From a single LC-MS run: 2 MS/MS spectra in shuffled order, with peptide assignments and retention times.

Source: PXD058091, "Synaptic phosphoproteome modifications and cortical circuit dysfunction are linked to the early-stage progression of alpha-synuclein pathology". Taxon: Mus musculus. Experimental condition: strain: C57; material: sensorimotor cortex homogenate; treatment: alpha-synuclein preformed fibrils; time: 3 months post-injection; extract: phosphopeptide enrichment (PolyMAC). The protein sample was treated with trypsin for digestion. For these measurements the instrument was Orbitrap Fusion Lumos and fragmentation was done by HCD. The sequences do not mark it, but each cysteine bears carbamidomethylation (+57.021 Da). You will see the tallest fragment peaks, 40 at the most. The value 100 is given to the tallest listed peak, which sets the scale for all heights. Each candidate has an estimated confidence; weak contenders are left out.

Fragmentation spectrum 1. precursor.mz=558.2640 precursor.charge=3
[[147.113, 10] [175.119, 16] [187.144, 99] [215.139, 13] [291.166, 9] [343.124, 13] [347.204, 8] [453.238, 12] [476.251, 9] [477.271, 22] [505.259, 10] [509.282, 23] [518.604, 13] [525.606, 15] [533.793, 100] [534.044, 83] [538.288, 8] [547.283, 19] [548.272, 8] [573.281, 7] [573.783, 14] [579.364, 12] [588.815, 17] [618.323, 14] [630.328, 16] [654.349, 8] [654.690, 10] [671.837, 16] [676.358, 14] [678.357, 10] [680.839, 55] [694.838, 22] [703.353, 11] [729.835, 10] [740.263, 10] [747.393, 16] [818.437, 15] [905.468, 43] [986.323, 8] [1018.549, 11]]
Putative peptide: TIS[+79.9663]DGTISAAKQESGK (confident)
Peak labels:
  187.144 a2
  680.839 y14-H3PO4²⁺
  905.468 y9
  588.815 y12²⁺
  747.393 y7
  525.606 p-H3PO4³⁺
  818.437 y8
  676.358 y6
  215.139 b2
  453.238 y9²⁺
  1018.549 y10
  147.113 y1
  291.166 y3
  548.272 y5
RT (min): 27.1

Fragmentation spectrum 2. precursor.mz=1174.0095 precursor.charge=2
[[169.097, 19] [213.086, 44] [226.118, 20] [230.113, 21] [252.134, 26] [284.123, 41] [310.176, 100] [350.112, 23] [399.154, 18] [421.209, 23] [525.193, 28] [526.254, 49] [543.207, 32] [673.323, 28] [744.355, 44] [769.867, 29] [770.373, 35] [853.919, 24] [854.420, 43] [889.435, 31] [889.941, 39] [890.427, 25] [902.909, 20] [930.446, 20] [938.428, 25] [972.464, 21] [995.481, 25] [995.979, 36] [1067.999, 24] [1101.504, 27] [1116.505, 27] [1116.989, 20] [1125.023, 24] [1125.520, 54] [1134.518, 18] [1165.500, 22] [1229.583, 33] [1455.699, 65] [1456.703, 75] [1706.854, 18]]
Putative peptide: DGSPDAPAT[+79.9663]PEKEEVAFSEYK (confident)
Peak labels:
  310.176 y2
  1456.703 y12+i
  1455.699 y12
  1125.520 p-H3PO4²⁺+i
  526.254 y4
  213.086 PD internal
  744.355 y6
  854.420 y15-H3PO4²⁺+i
  284.123 PDA internal
  889.941 y16-H3PO4²⁺+i
  995.979 y18-H3PO4²⁺+i
  770.373 y13-H3PO4²⁺+i
  1229.583 y10
  543.207 b6
  889.435 y16-H3PO4²⁺
  769.867 y13-H3PO4²⁺
  525.193 b6-H2O
  673.323 y5
  1101.504 y9
  1116.505 y20²⁺
  995.481 y18-H3PO4²⁺
  938.428 y16²⁺
  1125.023 p-H3PO4²⁺
  853.919 y15-H3PO4²⁺
  350.112 PAT[+79.9663] internal
  421.209 y3-H2O
  1165.500 p-NH3²⁺
  972.464 y8
  902.909 y15²⁺
  169.097 AP internal
  1706.854 y15-H3PO4
RT (min): 51.7